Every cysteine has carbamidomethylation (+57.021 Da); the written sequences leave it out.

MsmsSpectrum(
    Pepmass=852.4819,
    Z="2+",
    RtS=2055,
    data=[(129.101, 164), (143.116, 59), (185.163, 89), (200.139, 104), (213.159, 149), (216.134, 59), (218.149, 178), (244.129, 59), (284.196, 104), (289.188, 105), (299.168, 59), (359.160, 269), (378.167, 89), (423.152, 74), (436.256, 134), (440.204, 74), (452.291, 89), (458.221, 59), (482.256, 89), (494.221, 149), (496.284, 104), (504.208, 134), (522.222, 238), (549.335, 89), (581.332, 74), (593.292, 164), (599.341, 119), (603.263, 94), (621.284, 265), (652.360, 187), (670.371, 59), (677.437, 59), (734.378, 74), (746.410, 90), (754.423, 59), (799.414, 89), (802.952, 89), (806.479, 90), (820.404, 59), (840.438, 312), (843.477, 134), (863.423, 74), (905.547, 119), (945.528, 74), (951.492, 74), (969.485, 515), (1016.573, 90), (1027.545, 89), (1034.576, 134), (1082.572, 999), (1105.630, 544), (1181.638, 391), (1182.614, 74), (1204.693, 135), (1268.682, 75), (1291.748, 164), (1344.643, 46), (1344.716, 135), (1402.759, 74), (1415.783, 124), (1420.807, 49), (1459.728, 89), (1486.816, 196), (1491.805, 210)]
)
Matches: {"VLAESVAEVEKLFAKA": "almost certain, 99%"}
Elemental formula: C78H130N18O24 | Error: -0.8 ppm | Cleavages seen: 14 of 15 | Observed mass: 1702.949 Da | Order not shown by the fragments: K15-A16
What each peak is: 185.16: a2, 200.14: y2-H2O, 213.16: b2, 218.15: y2, 284.20: b3, 289.19: y3, 436.26: y4, 482.26: b5-H2O, 549.34: y5, 581.33: b6-H2O, 599.34: b6, 652.36: b7-H2O, 670.37: b7, 677.44: y6, 746.41: y14 2+, 799.41: b8, 802.95: y15 2+, 806.48: y7, 843.48: precursor-H2O 2+, 905.55: y8, 1016.57: y9-H2O, 1027.55: b10, 1034.58: y9, 1105.63: y10, 1204.69: y11, 1291.75: y12, 1402.76: y13-H2O, 1415.78: b13, 1486.82: b14, 1491.81: y14

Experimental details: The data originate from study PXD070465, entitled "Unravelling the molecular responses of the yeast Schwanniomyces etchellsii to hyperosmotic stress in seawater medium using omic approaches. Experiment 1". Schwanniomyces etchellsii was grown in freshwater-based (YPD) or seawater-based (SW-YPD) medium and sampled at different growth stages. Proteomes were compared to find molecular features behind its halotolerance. Conditions of this sample: organism: Schwanniomyces etchellsii; strain: CECT 11406; material: yeast cells. Proteins were proteolysed with trypsin. Instrument of acquisition: TripleTOF 6600+.